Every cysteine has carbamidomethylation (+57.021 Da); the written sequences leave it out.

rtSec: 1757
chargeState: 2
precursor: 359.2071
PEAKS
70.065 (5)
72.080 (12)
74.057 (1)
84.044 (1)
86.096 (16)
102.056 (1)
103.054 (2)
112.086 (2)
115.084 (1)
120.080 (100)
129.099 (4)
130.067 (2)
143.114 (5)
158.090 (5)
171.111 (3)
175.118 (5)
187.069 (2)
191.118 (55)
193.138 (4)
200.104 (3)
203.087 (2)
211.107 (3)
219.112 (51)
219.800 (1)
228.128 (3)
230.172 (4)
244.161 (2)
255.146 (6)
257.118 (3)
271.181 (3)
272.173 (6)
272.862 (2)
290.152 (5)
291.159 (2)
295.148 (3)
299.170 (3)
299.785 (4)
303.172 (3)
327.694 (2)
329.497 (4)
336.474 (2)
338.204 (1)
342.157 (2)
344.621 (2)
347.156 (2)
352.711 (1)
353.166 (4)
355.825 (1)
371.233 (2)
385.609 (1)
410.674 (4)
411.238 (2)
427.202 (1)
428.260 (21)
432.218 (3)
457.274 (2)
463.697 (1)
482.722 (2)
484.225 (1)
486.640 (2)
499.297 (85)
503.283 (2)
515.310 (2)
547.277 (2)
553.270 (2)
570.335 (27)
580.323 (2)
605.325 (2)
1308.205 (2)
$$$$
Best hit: FAAGVPR, 99%
Formula: C33H52N10O8
Monoisotopic mass: 716.3970 Da
Precursor error: +3.7 ppm
Matched intensity: 75%
Bond coverage: 6 of 6
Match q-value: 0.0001
Source protein: NADH dehydrogenase (nuoB, I3R385)
Protein positions: 88-94
Protein's organism: Haloferax mediterranei
Measured neutral mass: 716.400 Da
Order not shown by the fragments: none
Ion assignments:
175.118	y1
272.173	y2
371.233	y3
428.260	y4
499.297	y5
570.335	y6
219.112	b2
290.152	b3
158.090	y1-NH3
255.146	y2-NH3
411.238	y4-NH3
191.118	a2
200.104	int AAG
299.170	int AAGV
70.065	P immonium
72.080	V immonium
112.086	R-NH3 immonium
120.080	F immonium

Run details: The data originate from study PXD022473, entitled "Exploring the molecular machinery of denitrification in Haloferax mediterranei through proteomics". The sample originates from Haloferax mediterranei ATCC 33500. Recorded for this sample: strain: R-4 (ATCC 33500); material: membrane fraction (detergent micelles); genotype: wild type; treatment: anaerobic with 50 mM nitrate (denitrifying); time: 6 days anaerobic incubation; medium: 20% salt water with 0.5% yeast extract; extract: Triton X-100 solubilised membrane proteins; method: reversed-phase peptide LC, positive ESI QTOF, Auto MS/MS. Proteins were cut into peptides with trypsin. Fragmentation method: CID.